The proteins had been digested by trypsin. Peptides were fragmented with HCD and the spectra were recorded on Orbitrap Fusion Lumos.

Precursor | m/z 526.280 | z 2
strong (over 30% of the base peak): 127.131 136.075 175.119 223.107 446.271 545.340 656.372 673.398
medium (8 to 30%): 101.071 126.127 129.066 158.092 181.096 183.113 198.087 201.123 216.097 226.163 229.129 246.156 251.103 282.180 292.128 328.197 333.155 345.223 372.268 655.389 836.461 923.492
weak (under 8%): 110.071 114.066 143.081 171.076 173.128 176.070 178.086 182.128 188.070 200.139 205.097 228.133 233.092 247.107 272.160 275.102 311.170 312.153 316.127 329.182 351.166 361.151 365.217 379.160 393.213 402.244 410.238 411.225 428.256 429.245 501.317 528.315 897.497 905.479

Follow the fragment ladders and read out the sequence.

The uncharged mass of the precursor at m/z 526.280 (2+) is 1050.545 Da.

y ions: C-terminus first, starting mass water plus a proton (19.018):
y1 175.119: +156.101 = R
y2 246.156: +71.037 = A
y3 345.223: +99.067 = V
y4 446.271: +101.048 = T
y5 545.340: +99.069 = V
y6 673.398: +128.058 = Q
y7 836.461: +163.063 = Y
y8 923.492: +87.031 = S
End of the y ladder to MH+: 128.06 = maybe Q, or A + G; order not shown

The b ladder begins at 1.007 (a proton) and is read from the N-terminus:
b? 129.066: +128.059 = maybe Q, or A + G; order not shown
b? 216.097: +87.031 = S
b? 379.160: +163.063 = Y

That gives <gap 128.059>SYQVTVAR; these steps do not settle the rest.

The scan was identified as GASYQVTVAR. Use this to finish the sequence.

128.059: GA, 128.059 by calculation
The whole peptide comes to 1050.546 Da, against 1050.545 measured.

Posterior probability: 99%
Assignments:
545.340  y5
673.398  y6
446.271  y4
136.075  immonium Y
223.107  int SY-28
656.372  y6-17
175.119  y1
229.129  y2-17
836.461  y7
923.492  y8
101.071  a2
246.156  y2
328.197  y3-17
292.128  int YQ
216.097  b3
129.066  b2
345.223  y3
655.389  y6-18
198.087  b3-18
201.123  int VT
183.113  int VT-18
158.092  y1-17
251.103  int SY
311.170  int QVT-18
361.151  b4-18
173.128  int VT-28
379.160  b4
200.139  int QV-28
329.182  int QVT
228.133  int QV
429.245  y4-17
528.315  y5-17
905.479  y8-18
351.166  a4
233.092  int SY-18
428.256  y4-18
272.160  int TVA